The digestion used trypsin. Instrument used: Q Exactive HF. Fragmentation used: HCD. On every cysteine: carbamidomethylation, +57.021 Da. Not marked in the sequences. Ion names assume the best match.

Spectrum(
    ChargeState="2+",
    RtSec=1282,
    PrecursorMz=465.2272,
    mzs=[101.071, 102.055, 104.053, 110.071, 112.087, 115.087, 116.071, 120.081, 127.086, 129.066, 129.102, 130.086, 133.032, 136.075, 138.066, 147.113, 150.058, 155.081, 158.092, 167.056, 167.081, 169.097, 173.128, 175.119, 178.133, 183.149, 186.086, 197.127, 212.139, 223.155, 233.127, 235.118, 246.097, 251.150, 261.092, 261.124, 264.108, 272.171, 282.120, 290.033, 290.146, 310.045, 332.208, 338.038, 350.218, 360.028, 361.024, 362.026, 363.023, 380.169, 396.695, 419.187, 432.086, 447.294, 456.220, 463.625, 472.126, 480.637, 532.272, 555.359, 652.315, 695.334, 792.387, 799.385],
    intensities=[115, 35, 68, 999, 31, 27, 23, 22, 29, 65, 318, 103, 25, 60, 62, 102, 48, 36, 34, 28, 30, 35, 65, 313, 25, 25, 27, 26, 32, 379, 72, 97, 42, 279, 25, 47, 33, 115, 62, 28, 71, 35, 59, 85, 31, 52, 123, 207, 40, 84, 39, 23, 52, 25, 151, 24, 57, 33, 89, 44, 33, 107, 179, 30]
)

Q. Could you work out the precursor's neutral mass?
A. 928.440 Da, where the mass equals 2 times (m/z − 1.00728).

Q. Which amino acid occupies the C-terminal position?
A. R (arginine).

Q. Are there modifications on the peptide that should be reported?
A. Negative.

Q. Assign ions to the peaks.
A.
175.119 → y1 +R
290.146 → y2 +D
419.187 → y3 +E
532.272 → y4 +L
695.334 → y5 +Y
792.387 → y6 +P
396.695 → y6(2+)
235.118 → b2 +HP
158.092 → y1-NH3
380.169 → b3-H2O
456.220 → precursor-H2O(2+)
102.055 → imm(E)
110.071 → imm(H)
112.087 → imm(R-NH3)
136.075 → imm(Y)

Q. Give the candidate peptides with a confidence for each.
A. HPYLEDR
Confidence: 0.99

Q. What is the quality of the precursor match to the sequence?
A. Compared with the calculated m/z (465.2274), the error amounts to -0.5 ppm.

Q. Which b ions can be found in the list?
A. b2.

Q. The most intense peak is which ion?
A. m/z 110.071 is imm(H): the immonium ion of histidine.

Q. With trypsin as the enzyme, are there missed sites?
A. None.